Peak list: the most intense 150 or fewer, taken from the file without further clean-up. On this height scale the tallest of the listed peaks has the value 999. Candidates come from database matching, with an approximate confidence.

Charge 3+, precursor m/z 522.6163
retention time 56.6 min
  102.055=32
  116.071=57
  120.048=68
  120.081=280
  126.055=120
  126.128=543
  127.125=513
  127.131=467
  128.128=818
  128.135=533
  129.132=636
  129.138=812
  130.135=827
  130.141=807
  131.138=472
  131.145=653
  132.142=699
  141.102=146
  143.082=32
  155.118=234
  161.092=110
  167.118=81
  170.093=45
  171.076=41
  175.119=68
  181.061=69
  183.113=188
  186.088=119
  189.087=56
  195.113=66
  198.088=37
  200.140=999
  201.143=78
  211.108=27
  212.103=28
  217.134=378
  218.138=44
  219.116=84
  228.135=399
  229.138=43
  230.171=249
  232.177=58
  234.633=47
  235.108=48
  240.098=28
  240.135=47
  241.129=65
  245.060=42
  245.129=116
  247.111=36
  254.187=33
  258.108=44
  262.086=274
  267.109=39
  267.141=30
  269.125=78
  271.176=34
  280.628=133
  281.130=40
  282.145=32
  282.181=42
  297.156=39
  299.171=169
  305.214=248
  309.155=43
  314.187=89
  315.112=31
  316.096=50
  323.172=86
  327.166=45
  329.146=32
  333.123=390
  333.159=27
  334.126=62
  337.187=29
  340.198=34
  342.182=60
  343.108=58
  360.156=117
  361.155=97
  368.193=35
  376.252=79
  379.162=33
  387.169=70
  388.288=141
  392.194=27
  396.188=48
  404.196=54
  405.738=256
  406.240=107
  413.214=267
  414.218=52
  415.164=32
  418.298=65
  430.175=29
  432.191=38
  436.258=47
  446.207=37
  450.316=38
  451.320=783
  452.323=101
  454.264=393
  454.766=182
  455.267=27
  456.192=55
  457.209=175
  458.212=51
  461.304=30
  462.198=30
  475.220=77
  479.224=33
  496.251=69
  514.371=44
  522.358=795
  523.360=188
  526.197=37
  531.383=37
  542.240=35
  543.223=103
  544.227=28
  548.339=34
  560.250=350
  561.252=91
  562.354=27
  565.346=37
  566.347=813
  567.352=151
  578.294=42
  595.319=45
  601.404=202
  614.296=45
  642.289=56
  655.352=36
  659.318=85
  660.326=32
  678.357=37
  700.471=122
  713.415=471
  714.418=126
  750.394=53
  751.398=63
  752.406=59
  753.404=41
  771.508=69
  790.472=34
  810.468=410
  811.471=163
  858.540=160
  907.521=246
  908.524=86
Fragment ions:
y1 +K[TMTpro]: 451.320
y2 +D: 566.347
y3 +F: 713.415
y4 +P: 810.468
y4++: 405.738
y5 +P: 907.521
y5++: 454.264
b2 +NI: 228.135
b3 +A: 299.171
b4 +N: 413.214
b5 +M[Oxidation]: 560.250
b6 +V: 659.318
y2-H2O: 548.339
b2-NH3: 211.108
b3-NH3: 282.145
b4-NH3: 396.188
b5-CH4SO: 496.251
b5-H2O: 542.240
b5-NH3: 543.223
b6-CH4SO: 595.319
b6-NH3: 642.289
a2: 200.140
a3: 271.176
int(PP-CO): 167.118
int(AN): 186.088
int(PP): 195.113
int(PF-CO): 217.134
int(M[Oxidation]V-CO): 219.116
int(PF): 245.129
int(M[Oxidation]V): 247.111
int(NM[Oxidation]): 262.086
int(ANM[Oxidation]): 333.123
int(PPF): 342.182
int(PFD): 360.156
int(NM[Oxidation]V): 361.155
int(ANM[Oxidation]V): 432.191
int(IANM[Oxidation]): 446.207
int(PPFD): 457.209
immonium F: 120.081
intact tag: 305.214
tag reporter: 126.128
tag reporter: 127.125
tag reporter: 127.131
tag reporter: 128.128
tag reporter: 128.135
tag reporter: 129.132
tag reporter: 129.138
tag reporter: 130.135
tag reporter: 130.141
tag reporter: 131.138
tag reporter: 131.145
tag reporter: 132.142
a2 iso1: 201.143
int(PF-CO) iso1: 218.138
b2 iso1: 229.138
int(ANM[Oxidation]) iso1: 334.126
y4++ iso1: 406.240
b4 iso1: 414.218
y1 iso1: 452.323
y5++ iso1: 454.766
y5++ iso2: 455.267
int(PPFD) iso1: 458.212
b5-NH3 iso1: 544.227
b5 iso1: 561.252
y2 iso1: 567.352
b6 iso1: 660.326
y3 iso1: 714.418
y4 iso1: 811.471
y5 iso1: 908.524
Top hit: NIANM[Oxidation]VPPFDK[TMTpro]
Confidence: 99%
Competing matches: none
Elemental formula: C64[13C]7H113N15[15N]2O20S; Calculated monoisotopic mass: 1564.8244 Da; Error: +1.7 ppm; Bonds covered: 9 of 10

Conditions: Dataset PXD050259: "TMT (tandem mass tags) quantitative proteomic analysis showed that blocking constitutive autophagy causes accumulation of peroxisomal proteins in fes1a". The origin of the sample is Arabidopsis thaliana. The proteins had been digested by trypsin. Fragment spectra were generated by HCD and measured on Q Exactive HF.